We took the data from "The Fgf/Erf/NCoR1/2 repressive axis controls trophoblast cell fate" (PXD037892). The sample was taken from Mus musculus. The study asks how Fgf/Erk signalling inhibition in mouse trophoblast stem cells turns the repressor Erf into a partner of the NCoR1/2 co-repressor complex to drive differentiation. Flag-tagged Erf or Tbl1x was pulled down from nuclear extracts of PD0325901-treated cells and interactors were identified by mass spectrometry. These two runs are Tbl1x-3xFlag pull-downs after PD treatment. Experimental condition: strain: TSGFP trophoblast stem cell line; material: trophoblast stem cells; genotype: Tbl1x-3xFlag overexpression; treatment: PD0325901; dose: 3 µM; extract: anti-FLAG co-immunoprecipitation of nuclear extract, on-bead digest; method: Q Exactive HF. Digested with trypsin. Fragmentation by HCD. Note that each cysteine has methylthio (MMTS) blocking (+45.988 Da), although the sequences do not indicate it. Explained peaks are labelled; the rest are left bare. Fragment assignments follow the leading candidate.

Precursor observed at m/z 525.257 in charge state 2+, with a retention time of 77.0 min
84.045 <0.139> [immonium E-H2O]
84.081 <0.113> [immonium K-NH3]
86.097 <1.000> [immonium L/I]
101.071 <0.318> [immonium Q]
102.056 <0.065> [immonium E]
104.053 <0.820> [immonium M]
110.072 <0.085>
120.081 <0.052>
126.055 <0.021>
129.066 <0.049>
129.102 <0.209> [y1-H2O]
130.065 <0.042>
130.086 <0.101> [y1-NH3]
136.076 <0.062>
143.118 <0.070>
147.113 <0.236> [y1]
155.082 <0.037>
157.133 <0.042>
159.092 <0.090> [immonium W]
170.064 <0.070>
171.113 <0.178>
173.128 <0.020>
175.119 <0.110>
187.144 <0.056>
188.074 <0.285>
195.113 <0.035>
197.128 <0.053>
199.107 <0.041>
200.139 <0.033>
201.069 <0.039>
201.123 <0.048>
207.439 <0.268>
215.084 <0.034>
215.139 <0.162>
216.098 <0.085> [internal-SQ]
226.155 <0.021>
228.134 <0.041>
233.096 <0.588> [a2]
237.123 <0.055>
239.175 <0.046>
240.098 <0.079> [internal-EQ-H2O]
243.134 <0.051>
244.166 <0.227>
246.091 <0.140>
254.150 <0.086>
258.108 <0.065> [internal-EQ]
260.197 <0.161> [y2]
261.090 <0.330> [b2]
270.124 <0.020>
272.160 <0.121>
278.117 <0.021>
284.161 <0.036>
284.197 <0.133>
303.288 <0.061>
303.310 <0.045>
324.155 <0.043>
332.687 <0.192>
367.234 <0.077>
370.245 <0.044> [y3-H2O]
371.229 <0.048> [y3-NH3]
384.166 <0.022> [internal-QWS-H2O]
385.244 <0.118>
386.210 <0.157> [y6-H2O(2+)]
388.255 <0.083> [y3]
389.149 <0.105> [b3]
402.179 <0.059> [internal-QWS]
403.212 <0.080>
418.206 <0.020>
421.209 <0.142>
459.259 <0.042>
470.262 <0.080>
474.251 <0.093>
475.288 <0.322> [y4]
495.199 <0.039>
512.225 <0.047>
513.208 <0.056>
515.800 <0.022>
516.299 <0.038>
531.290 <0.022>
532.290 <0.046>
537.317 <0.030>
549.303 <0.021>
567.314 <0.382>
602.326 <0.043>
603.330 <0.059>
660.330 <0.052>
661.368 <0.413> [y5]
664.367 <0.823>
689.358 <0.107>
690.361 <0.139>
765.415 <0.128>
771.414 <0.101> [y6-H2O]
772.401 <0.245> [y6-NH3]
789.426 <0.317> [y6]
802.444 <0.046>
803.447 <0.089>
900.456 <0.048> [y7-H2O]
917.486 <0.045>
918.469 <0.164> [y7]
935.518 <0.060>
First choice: MEQWSQLK [99%]
Modifications: none
Share of listed intensity explained: 51%
Bond coverage: 7 of 7
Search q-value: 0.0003
Source protein: Activated RNA polymerase II transcriptional coactivator p15 (Sub1, P11031)
Taxon: Mus musculus
Neutral mass: 1048.499 Da